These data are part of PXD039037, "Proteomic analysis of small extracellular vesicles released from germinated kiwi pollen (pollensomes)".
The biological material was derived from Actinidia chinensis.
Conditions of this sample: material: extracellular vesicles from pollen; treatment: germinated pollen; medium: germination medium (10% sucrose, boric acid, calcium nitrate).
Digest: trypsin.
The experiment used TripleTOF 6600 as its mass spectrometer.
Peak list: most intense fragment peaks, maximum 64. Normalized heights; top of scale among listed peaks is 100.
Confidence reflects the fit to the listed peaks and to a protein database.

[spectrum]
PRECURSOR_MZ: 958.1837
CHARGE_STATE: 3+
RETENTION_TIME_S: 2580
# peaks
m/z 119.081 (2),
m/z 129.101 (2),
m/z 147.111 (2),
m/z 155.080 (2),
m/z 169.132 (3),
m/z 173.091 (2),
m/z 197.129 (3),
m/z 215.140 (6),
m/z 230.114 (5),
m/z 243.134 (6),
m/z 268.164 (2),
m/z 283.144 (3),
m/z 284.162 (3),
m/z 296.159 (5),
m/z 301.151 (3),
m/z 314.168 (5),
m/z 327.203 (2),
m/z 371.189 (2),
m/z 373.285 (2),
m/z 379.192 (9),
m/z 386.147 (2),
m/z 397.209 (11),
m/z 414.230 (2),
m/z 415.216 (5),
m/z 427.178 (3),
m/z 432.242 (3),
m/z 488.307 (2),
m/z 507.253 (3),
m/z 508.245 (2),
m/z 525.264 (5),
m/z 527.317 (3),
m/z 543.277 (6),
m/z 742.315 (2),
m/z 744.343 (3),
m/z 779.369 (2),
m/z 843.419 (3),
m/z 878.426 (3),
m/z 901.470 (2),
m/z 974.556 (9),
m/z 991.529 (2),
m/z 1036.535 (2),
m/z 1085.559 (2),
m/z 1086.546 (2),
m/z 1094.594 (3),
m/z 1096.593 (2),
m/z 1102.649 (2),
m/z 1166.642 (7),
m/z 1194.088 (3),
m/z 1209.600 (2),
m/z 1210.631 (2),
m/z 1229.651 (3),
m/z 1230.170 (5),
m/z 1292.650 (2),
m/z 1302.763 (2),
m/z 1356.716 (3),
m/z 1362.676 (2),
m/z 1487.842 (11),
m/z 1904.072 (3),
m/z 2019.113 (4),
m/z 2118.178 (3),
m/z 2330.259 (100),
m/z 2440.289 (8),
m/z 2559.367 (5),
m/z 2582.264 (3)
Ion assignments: 147.111 y1 +K, 373.285 y3 +II, 488.307 y4 +D, 974.556 y8, 1102.649 y9 +K, 1302.763 y11 +SL, 1487.842 y14 +GGA, 1904.072 y18, 2019.113 y19 +D, 2118.178 y20 +V, 2330.259 y22 +PD, 1229.651 y23^2 +Q, 2559.367 y24 +T, 243.134 b2 +EL, 314.168 b3 +A, 415.216 b4 +T, 543.277 b5 +Q, 129.101 y1-H2O, 2440.289 y23-H2O, 296.159 b3-H2O, 397.209 b4-H2O, 525.264 b5-H2O, 215.140 a2, 155.080 internal AT-H2O, 173.091 internal AT, 230.114 internal TQ, 301.151 internal ATQ, 327.203 internal LVGG
Candidate: ELATQPDVDGFLVGGASLKPEFIDIIK
ID confidence: very high, 99%
PTMs: none | Mass error: +0.8 ppm | Matched intensity: 69% | Cleavages seen: 14 of 26 | Neutral mass: 2871.529 Da | Residues the ladder does not order: E1-L2, P6-D7, G10-V13, G14-A16, S17-L18, P20-I23